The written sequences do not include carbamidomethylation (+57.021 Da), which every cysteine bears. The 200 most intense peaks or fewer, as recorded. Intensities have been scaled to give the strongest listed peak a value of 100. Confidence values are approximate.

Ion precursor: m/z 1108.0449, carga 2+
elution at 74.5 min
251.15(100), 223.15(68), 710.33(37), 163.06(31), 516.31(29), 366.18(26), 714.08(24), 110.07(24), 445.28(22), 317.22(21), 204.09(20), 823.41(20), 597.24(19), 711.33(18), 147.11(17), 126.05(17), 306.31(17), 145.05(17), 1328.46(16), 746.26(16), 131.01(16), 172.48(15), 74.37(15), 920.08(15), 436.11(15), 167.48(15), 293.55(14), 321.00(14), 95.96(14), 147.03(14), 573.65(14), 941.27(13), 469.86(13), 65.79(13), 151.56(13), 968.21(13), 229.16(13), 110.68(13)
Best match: HIDCALIYQNQDEVAQGIK (confident, 99%)
Error: +0.6 ppm | Bonds covered: 9 of 18 | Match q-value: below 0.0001 | Organism: Cryptococcus neoformans | Neutral mass: 2214.075 Da
Fragment assignments:
H immonium	110.07
y1	147.11
a2	223.15
b2	251.15
y3	317.22
b3	366.18
y4	445.28
y5	516.31
b5	597.24
b6	710.33
b6 M+1	711.33
b7	823.41

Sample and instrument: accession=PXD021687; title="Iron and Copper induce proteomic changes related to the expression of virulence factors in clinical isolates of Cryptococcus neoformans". The biological source of the sample is Cryptococcus neoformans VNI. Sample conditions: strain: clinical isolate 2807 (VNI); material: cytoplasmic protein extract of yeast cells; medium: minimal medium. Peptides were generated by digestion with trypsin. Instrument for these spectra: Q Exactive HF.